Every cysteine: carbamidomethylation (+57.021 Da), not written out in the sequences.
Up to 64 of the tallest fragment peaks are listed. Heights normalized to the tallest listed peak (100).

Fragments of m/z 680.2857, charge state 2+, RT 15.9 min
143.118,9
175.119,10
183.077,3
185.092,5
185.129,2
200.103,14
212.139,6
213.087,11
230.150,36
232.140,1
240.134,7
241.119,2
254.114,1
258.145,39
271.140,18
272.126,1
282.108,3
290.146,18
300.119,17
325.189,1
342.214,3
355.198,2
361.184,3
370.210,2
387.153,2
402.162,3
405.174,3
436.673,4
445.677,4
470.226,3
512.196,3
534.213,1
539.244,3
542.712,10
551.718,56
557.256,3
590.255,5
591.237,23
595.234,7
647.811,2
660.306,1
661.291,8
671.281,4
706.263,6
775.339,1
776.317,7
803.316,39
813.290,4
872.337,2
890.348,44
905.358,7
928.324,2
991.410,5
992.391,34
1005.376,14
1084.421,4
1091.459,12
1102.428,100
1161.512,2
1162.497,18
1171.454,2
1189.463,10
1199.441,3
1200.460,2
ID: K(ac)SPDSPDGEDDR
Posterior probability: 65%
Next best: (ac)-KSPDSPDGEDDR 30%
Measured neutral mass: 1358.557 Da
Ions assigned for the leading candidate:
a1	143.118
y1	175.119
internal SP	185.092
internal PD	213.087
a2	230.150
b2-H2O	240.134
b2-NH3	241.119
b2	258.145
internal SPD-H2O	282.108
y2	290.146
internal SPD	300.119
b3	355.198
internal SPDS	387.153
y7^2+	402.162
y3	405.174
y8-H2O^2+	436.673
y8^2+	445.677
b4	470.226
internal PDSPD	512.196
y4	534.213
b5-H2O	539.244
y10-H2O^2+	542.712
y10^2+	551.718
b5	557.256
y5	591.237
y11^2+	595.234
parent-H2O^2+	671.281
y6	706.263
y7	803.316
y8-H2O	872.337
y8	890.348
y9	1005.376
y10-H2O	1084.421
y10	1102.428
y11-H2O	1171.454
y11	1189.463

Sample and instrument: The sample analysed here came from Homo sapiens. Experimental condition: run type: fraction series; strain: Jurkat; material: cell lysate; extract: ubiquitinated peptides (COFRADIC enrichment); method: Q Exactive. enzyme=trypsin. Fragmentation = HCD.